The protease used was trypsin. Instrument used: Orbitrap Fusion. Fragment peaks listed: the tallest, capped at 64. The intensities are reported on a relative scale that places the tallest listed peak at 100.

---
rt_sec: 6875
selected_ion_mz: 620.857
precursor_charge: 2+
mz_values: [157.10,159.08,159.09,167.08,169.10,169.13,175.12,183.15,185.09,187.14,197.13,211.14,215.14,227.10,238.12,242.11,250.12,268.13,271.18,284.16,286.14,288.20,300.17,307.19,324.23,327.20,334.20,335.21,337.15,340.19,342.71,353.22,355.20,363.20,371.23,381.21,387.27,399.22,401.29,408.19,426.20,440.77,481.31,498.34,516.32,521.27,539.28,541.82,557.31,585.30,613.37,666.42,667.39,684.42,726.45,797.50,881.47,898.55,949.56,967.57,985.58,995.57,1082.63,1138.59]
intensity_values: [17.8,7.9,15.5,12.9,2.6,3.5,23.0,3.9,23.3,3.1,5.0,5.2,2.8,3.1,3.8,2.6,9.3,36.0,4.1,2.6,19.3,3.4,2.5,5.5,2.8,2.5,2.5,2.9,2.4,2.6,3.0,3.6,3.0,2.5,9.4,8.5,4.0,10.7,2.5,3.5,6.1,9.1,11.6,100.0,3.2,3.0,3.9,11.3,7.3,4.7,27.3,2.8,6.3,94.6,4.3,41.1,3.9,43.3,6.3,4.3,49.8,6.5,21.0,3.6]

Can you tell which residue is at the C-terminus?
Arginine (R).

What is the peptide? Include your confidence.
ASPSTLWPLLR
Conf.: high, 99%

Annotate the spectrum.
175.12 is y1 | 288.20 is y2 | 401.29 is y3 | 498.34 is y4 | 684.42 is y5 | 342.71 is y5^2+ | 797.50 is y6 | 898.55 is y7 | 985.58 is y8 | 1082.63 is y9 | 541.82 is y9^2+ | 159.08 is b2 | 271.18 is y2-17 | 481.31 is y4-17 | 667.39 is y5-17 | 334.20 is y5-17^2+ | 440.77 is y7-18^2+ | 967.57 is y8-18 | 238.12 is b3-18 | 426.20 is b5-18 | 539.28 is b6-18 | 157.10 is int SP-28 | 167.08 is int SP-18 | 183.15 is int PL-28 | 185.09 is int SP | 187.14 is int TL-28 | 197.13 is int TL-18 | 211.14 is int PL | 215.14 is int TL | 268.13 is int PST-18 | 286.14 is int PST | 300.17 is int LW | 324.23 is int PLL | 399.22 is int PSTL | 585.30 is int PSTLW | 159.09 is imm. W

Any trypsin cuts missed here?
Count: 0.

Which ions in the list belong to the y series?
y1, y2, y3, y4, y5, y6, y7, y8 and y9.

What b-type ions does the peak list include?
b2.